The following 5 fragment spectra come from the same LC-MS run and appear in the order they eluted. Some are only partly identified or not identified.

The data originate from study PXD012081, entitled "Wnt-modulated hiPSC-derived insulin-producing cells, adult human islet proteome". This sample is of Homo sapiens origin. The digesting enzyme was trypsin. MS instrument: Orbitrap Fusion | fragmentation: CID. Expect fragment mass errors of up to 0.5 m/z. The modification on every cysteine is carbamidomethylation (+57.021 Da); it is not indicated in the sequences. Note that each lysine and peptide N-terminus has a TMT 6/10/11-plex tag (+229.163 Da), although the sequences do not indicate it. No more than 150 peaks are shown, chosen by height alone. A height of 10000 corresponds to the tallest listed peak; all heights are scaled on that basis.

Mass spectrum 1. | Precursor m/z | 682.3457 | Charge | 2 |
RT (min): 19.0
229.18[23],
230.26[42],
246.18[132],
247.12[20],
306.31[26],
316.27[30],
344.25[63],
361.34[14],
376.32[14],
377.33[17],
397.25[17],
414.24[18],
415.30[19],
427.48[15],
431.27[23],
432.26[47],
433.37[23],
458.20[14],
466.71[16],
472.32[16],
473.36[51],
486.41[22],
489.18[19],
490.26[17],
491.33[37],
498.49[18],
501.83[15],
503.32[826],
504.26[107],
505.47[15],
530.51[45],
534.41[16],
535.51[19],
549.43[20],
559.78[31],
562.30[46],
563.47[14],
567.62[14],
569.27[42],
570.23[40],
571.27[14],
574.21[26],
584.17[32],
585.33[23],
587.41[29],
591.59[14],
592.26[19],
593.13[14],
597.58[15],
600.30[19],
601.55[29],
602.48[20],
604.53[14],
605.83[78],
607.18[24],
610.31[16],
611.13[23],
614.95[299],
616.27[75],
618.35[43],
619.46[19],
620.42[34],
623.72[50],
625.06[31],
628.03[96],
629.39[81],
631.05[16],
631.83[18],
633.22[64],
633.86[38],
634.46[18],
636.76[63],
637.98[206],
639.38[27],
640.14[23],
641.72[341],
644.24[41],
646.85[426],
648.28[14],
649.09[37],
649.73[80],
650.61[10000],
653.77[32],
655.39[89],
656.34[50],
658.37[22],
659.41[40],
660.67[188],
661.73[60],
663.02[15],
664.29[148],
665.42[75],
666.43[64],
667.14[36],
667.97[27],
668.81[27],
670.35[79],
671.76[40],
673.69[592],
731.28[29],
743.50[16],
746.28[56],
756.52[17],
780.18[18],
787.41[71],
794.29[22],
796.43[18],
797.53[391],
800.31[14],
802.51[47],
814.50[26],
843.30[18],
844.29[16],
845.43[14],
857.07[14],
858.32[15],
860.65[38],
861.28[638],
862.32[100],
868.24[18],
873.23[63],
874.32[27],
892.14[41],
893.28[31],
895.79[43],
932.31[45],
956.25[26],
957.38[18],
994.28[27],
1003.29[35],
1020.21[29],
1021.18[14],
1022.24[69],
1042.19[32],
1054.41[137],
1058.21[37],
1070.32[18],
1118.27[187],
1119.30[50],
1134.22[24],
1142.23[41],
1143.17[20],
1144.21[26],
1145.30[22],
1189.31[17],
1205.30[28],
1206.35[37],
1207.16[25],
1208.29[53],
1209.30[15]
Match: NM[Oxidation]AALDAADRA, probability 75% / other, probability 25%
Annotated peaks:
m/z 503.32: y5
m/z 861.28: b6
m/z 637.98: b10^2
m/z 504.26: y5 isotope
m/z 862.32: b6 isotope

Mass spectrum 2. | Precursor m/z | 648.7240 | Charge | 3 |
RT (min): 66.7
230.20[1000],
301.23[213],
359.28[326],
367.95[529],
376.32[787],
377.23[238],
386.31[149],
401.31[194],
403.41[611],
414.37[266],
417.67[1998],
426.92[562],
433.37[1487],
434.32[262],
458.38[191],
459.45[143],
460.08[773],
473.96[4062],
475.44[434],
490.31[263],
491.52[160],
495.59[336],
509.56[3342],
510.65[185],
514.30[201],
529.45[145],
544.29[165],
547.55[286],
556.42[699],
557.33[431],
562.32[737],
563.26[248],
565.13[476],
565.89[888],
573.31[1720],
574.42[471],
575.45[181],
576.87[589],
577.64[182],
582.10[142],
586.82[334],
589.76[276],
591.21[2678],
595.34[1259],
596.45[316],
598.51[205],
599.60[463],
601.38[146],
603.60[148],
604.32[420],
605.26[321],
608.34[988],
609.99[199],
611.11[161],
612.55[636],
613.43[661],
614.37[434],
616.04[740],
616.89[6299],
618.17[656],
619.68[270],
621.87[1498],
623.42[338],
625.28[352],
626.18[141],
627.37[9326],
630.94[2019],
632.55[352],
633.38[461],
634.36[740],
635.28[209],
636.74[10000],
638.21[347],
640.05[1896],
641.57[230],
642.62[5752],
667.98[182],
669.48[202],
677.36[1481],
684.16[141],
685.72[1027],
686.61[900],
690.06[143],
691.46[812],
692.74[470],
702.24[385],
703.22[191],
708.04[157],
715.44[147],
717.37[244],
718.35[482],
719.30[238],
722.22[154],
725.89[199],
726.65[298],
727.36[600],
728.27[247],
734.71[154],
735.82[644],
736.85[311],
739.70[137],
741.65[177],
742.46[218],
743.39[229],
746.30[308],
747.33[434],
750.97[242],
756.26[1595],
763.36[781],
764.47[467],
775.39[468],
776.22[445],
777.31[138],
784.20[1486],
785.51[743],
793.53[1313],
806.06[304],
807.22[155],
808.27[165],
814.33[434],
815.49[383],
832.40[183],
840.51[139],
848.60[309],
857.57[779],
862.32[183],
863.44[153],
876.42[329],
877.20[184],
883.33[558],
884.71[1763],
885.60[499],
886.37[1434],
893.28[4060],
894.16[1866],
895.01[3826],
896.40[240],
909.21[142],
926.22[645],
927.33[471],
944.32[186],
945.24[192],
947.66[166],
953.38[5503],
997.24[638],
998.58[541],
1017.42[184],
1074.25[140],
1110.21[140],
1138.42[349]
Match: FKVIAYNSEGK isolated at M+1, probability 95%
Protein match: Fibronectin type-III domain-containing protein 3A (FNDC3A, Q9Y2H6)
Position in protein: 538-548
Annotated peaks:
m/z 642.62: precursor-H2O^3
m/z 473.96: b4^2
m/z 509.56: b5^2
m/z 591.21: b6^2
m/z 417.67: b3^2
m/z 756.26: b9^2
m/z 433.37: y2
m/z 784.20: y10^2
m/z 691.46: b8^2
m/z 376.32: y1
m/z 763.36: y5
m/z 562.32: y3
m/z 764.47: y5 isotope
m/z 434.32: y2 isotope
m/z 563.26: y3 isotope

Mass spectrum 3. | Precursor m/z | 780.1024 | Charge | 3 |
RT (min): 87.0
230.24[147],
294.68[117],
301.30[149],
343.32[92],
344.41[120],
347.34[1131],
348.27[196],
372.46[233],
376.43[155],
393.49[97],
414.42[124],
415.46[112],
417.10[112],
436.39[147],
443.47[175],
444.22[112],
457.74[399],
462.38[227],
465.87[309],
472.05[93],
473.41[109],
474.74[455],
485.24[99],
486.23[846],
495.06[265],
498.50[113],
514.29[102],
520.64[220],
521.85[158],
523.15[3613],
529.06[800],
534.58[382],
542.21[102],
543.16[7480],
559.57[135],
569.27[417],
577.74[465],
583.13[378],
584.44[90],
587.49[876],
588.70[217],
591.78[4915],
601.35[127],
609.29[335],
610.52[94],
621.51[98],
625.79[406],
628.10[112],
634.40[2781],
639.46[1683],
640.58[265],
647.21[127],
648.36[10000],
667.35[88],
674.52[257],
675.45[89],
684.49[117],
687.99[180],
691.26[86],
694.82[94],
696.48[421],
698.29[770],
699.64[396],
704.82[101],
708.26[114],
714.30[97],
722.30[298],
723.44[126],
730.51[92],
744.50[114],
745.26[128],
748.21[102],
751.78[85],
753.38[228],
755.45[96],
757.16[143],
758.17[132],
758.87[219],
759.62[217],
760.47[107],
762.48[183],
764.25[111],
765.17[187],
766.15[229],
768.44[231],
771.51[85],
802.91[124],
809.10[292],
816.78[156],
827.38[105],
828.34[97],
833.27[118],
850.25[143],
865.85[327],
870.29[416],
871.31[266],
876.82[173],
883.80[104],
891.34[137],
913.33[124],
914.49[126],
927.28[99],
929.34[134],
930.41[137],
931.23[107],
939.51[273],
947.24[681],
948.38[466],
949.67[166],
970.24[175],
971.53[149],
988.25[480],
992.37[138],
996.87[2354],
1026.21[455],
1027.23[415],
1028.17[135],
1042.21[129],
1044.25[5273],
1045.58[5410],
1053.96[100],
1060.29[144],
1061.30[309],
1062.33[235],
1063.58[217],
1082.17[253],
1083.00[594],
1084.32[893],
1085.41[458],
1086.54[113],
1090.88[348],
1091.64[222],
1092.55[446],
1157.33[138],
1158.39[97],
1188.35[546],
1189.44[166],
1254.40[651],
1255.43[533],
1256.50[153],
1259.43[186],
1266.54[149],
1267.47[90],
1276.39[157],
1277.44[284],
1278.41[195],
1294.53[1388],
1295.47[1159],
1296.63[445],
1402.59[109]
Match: KPTQGNPLPPQIFN[Deamidated]GDR, probability 98%
Protein match: SH3 domain-binding glutamic acid-rich-like protein 2 (SH3BGRL2, Q9UJC5)
Position in protein: 58-74
Annotated peaks:
m/z 648.36: b8^2
m/z 543.16: b6^2
m/z 1044.25: y9
m/z 591.78: b7^2
m/z 523.15: y9^2
m/z 996.87: b14^2
m/z 639.46: b8-NH3^2
m/z 1294.53: b8
m/z 1295.47: b8 isotope
m/z 1084.32: b6
m/z 486.23: b5^2
m/z 947.24: y8
m/z 1254.40: y11
m/z 1255.43: y11 isotope
m/z 948.38: y8 isotope
m/z 1085.41: b6 isotope

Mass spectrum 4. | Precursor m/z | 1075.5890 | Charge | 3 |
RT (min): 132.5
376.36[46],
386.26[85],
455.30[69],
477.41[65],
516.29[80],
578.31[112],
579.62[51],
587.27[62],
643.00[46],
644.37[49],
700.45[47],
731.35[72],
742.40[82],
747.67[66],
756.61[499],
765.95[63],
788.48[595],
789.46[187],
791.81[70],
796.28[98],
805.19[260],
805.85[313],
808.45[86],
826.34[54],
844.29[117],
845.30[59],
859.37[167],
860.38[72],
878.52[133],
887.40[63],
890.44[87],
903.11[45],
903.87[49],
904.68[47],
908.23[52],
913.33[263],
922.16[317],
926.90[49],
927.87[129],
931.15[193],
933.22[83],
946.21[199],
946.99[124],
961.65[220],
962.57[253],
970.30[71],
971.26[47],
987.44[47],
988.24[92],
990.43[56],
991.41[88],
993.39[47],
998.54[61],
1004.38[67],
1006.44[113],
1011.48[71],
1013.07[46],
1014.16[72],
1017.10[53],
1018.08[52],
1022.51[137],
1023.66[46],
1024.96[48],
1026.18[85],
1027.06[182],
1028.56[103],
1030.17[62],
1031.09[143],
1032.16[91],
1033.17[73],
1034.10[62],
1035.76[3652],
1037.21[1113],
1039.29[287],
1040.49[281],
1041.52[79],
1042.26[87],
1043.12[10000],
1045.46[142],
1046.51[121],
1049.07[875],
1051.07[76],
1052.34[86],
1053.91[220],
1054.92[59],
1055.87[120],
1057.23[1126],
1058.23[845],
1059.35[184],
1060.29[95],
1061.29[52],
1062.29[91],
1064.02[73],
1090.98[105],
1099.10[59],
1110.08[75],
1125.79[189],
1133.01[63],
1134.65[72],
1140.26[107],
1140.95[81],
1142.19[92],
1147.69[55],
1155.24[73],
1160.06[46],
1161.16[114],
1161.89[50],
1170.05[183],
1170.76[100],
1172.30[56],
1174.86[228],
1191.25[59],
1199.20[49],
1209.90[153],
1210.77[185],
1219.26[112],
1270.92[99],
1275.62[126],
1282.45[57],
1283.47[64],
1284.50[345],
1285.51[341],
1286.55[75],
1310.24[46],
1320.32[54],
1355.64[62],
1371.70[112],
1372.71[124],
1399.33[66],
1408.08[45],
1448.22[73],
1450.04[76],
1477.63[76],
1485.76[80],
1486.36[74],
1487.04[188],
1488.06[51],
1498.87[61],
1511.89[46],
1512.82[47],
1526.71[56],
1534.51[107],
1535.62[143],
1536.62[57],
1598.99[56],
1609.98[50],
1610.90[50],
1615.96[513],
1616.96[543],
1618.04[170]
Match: TGQAGSLSGS[Phospho]PKPFSPQLSAPITTK, probability 70% / TGQAGSLS[Phospho]GSPKPFSPQLSAPITTK, probability 10% / other, probability 20%
The site of the modification is ambiguous.
Annotated peaks under the best match:
m/z 1043.12: precursor-H3PO4^3
m/z 1035.76: y15^2
m/z 1057.23: b10-H3PO4
m/z 1058.23: b10-H3PO4 isotope
m/z 756.61: b12-H3PO4^2
m/z 1284.50: y10
m/z 1285.51: y10 isotope
m/z 922.16: b15-H3PO4^2
m/z 805.85: b12^2
m/z 913.33: b8-H2O
m/z 961.65: b15-H2O^2

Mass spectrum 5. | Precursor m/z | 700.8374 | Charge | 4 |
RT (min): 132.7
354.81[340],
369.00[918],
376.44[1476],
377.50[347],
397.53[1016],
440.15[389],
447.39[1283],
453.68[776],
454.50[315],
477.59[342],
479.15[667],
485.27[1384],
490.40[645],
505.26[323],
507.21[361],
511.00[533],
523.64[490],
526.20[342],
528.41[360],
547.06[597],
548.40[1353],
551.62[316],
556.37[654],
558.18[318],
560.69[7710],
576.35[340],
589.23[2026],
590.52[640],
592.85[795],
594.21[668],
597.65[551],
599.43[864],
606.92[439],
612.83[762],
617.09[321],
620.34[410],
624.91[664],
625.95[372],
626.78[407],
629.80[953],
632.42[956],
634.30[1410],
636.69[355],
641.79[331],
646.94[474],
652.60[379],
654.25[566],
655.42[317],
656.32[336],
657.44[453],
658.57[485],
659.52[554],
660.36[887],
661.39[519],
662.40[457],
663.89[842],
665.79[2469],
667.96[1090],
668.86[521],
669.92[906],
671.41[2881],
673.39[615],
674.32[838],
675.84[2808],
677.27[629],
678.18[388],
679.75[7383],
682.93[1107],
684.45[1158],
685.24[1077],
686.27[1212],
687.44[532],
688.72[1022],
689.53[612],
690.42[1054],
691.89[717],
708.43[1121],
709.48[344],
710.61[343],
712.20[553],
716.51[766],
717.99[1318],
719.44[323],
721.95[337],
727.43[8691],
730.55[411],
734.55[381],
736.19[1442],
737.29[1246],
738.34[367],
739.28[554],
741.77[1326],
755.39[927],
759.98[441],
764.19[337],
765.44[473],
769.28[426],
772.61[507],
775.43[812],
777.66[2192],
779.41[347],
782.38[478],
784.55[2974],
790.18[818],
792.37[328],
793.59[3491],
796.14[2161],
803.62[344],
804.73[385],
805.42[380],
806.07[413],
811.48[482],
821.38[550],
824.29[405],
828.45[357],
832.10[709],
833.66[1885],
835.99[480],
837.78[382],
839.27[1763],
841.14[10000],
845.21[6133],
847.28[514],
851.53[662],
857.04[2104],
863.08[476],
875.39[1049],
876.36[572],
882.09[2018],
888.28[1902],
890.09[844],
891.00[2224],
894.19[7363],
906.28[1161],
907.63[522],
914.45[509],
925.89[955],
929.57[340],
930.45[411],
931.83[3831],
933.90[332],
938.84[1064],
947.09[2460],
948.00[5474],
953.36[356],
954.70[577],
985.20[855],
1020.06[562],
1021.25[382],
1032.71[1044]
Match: EMVM[Oxidation]GLNVLDPHTSHSWLCDGR isolated at M+1, probability 80% / EM[Oxidation]VMGLNVLDPHTSHSWLCDGR isolated at M+1, probability 15%
The site of the modification is ambiguous.
Protein match: Lysine-specific demethylase 3B (KDM3B, Q7LBC6)
Position in protein: 1368-1389
Annotated peaks under the best match:
m/z 841.14: y14^2
m/z 784.55: y13^2
m/z 589.23: b3
m/z 736.19: b4
m/z 906.28: b6
m/z 1032.71: y18^2
m/z 507.21: y4